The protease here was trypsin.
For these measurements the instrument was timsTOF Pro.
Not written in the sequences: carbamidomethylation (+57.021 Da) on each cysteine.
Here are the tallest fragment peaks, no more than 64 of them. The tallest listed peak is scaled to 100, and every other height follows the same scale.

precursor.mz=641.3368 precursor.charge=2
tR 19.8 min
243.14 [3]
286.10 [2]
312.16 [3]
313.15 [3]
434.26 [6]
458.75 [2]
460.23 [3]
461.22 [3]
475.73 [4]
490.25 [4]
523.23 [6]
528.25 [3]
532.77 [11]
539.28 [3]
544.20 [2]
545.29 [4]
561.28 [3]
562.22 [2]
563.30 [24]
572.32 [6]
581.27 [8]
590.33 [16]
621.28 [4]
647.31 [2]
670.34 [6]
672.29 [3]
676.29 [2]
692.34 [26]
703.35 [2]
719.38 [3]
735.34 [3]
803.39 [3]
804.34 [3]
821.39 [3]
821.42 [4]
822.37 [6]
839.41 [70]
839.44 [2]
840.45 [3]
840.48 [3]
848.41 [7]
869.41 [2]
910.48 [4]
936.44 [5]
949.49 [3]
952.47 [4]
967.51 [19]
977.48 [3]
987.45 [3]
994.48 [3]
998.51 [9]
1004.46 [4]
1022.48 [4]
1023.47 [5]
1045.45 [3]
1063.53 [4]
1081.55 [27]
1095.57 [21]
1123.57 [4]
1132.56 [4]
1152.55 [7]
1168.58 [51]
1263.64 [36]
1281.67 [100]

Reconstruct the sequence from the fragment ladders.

With m/z 641.3368 and charge 2+, the precursor has a neutral mass of 1280.659 Da.

y ladder as read from the C-terminus, with water plus a proton (19.018) as the base:
y 434.26: +415.24 = a gap that this step does not resolve
y 563.30: +129.04 = E
y 692.34: +129.04 = E
y 839.41: +147.07 = F
y 967.51: +128.10 = K
y 1081.55: +114.04 = N
y 1168.58: +87.03 = S
MH+ minus the last y ion: 113.09 = L/I

b-ion ladder, read starting at the N-terminus, from a single proton (1.007):
b 590.33: +589.32 = a gap that this step does not resolve
b 719.38: +129.05 = E
b 848.41: +129.03 = E
b 1022.48: +174.07 = a gap consistent with S + S
End of the b ladder to MH+ - H2O: 241.18 = a gap (could be K + L/I, in either order)

These singly charged ions give only part of the sequence: LSNKFEE(174.07 Da)(241.18 Da). L stands for leucine or isoleucine, which have the same mass.

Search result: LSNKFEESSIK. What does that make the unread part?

Gap 174.07 -> SS (174.064)
Gap 241.18 -> IK (241.179)
Peptide mass: 1280.661 Da (calculated).

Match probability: 99%
Ions assigned: 434.26: y4, 563.30: y5, 692.34: y6, 839.41: y7, 967.51: y8, 1081.55: y9, 1168.58: y10, 590.33: b5, 719.38: b6, 848.41: b7, 1022.48: b9, 545.29: y5-H2O, 821.39: y7-H2O, 949.49: y8-H2O, 1063.53: y9-H2O, 532.77: y9-NH3++, 572.32: b5-H2O, 1004.46: b9-H2O, 994.48: a9, 1281.67: precursor